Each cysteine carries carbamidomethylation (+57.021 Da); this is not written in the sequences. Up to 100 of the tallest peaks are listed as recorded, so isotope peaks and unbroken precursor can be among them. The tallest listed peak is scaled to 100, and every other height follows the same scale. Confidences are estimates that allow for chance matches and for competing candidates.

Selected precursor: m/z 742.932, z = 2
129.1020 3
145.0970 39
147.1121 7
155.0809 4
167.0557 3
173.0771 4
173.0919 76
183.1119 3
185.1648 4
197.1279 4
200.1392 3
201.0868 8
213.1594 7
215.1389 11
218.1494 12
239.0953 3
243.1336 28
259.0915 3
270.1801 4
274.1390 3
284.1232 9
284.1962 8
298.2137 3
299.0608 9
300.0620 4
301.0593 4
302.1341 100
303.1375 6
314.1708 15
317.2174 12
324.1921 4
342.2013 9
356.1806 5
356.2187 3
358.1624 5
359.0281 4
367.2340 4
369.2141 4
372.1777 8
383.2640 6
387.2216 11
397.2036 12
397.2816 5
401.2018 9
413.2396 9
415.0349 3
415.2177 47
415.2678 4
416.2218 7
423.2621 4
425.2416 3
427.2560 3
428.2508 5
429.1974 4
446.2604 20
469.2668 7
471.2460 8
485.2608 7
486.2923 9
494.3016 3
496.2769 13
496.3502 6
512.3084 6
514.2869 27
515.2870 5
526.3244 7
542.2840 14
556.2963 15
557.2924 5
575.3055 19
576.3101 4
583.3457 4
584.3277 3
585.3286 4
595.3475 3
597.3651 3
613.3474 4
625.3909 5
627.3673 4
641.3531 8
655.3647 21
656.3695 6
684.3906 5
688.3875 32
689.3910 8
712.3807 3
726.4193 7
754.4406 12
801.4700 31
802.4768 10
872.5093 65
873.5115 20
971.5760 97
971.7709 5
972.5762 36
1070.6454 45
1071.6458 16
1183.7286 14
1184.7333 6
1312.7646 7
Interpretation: TAELVVAIIEEVAK
Posterior probability: 99%
Monoisotopic mass: 1483.8498 Da | Explained intensity: 82% | Bond coverage: 12 of 13 | Neutral mass: 1483.849 Da
Labelled peaks: b3 (302.1341), y9 (971.5760), b2 (173.0919), y8 (872.5093), b4 (415.2177), y10 (1070.6454), a2 (145.0970), y9 M+1 (972.5762), y6 (688.3875), y7 (801.4700), int EL (243.1336), b5 (514.2869), y8 M+1 (873.5115), y4 (446.2604), y5 (575.3055), y10 M+1 (1071.6458), int AEL (314.1708), y11 (1183.7286), b5-H2O (496.2769), b4-H2O (397.2036), y2 (218.1494), y3 (317.2174), a4 (387.2216), int EL-CO (215.1389), y7 M+1 (802.4768), b3-H2O (284.1232), int ELV (342.2013), int AELV (413.2396), y9²⁺ (486.2923), int IEE (372.1777), int VAI (284.1962), y6 M+1 (689.3910), int AE (201.0868), int IEEV (471.2460), int IIEE (485.2608), y12 (1312.7646), y1 (147.1121), int LV (213.1594), b4 M+1 (416.2218), b3 M+1 (303.1375), y11 M+1 (1184.7333), int LVVA (383.2640), y4-H2O (428.2508), b5 M+1 (515.2870), b7 (684.3906), int EEV (358.1624), int VAII (397.2816), y5-H2O (557.2924), int EEVA (429.1974), int VVA (270.1801), int ELV-H2O (324.1921), y5 M+1 (576.3101), int LV-CO (185.1648), b2-H2O (155.0809), y1-H2O (129.1020), int IIE (356.2187), b6-H2O (595.3475), int AIIE (427.2560), y2-H2O (200.1392), int AII (298.2137), int EE (259.0915), a3 (274.1390)

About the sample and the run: Protease for the digest: trypsin. Spectra from Q Exactive HF, fragmentation method HCD.